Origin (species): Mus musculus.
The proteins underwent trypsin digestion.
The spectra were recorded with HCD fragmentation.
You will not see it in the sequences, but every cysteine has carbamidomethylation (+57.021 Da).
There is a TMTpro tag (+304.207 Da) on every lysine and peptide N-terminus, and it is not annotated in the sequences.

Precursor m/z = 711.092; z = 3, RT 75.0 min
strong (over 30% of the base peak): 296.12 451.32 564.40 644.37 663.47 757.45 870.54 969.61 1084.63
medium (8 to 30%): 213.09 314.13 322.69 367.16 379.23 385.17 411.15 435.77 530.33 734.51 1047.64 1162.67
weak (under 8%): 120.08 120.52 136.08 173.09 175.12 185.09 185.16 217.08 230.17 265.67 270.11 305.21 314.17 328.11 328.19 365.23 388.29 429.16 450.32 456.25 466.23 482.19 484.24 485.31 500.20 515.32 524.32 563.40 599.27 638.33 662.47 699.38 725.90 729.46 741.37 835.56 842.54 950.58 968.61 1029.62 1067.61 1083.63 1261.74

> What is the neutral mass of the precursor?
Taking the proton mass 1.00728 off the m/z and then multiplying by 3 gives 2130.254 Da.

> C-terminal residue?
K (lysine).

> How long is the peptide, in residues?
Residue count: 14.

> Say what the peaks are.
{"internal TA": 173.09, "internal DP-CO": 185.09, "internal DP": 213.09, "internal DT": 217.08, "internal PDT-H2O": 296.12, "cleaved tag": 305.21, "internal PDT": 314.13, "internal DPD": 328.11, "internal LVD": 328.19, "internal PDTA": 385.17, "internal DPDT": 429.16, "y1": 451.32, "internal PDTAV": 484.24, "y7-H2O^2": 515.32, "y7^2": 524.32, "b2": 530.33, "y2": 564.40, "b3": 644.37, "y3": 663.47, "a4": 729.46, "y4": 734.51, "b4": 757.45, "y5": 835.56, "a5": 842.54, "b5": 870.54, "y6": 950.58, "b6": 969.61, "y7-H2O": 1029.62, "y7": 1047.64, "b7-NH3": 1067.61, "b7": 1084.63, "y8": 1162.67, "y9": 1261.74}

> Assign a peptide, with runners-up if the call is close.
PQNLLVDPDTAVLK
Est. probability: 99%
Close rivals: -

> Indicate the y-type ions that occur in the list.
y1, y2, y3, y4, y5, y6, y7, y8 and y9.

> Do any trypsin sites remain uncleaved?
Missed cleavages: none.